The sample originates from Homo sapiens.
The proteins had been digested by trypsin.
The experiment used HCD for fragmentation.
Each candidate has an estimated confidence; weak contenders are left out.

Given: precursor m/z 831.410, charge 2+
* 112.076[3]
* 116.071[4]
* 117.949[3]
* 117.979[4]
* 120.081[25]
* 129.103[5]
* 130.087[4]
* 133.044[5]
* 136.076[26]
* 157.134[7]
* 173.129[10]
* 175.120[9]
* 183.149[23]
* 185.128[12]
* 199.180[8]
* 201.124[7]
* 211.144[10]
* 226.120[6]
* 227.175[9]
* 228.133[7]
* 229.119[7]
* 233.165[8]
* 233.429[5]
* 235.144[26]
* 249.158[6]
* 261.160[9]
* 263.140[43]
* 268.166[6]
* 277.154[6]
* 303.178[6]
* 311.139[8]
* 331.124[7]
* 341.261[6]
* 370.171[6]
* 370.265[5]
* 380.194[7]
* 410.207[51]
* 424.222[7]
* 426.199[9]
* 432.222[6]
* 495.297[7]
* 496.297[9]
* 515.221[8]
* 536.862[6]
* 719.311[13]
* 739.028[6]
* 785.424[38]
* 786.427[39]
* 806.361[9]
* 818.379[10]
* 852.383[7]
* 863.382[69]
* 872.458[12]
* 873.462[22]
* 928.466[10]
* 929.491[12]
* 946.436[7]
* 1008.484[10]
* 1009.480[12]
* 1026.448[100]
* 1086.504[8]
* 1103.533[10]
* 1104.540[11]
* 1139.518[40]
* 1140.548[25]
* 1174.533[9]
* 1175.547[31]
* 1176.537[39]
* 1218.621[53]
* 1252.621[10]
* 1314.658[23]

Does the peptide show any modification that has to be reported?
No, there is none to report.

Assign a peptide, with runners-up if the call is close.
1. VYFLIYGGSTEEQR (confidence 99%)

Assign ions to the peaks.
- y1, 175.120
- y2, 303.178
- y3, 432.222
- y7, 806.361
- y8, 863.382
- y9, 1026.448
- y10, 1139.518
- y11, 1252.621
- b2, 263.140
- b3, 410.207
- a2, 235.144
- internal-YFL, 424.222
- Imm-F, 120.081
- Imm-Y, 136.076

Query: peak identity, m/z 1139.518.
The ion at m/z 1139.518 is y10, corresponding to the last 10 residues (IYGGSTEEQR), charge 1+.

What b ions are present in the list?
b2 and b3.

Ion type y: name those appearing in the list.
y1, y2, y3, y7, y8, y9, y10 and y11.

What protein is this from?
DNA repair endonuclease XPF (ERCC4, Q92889), residues 605 to 618.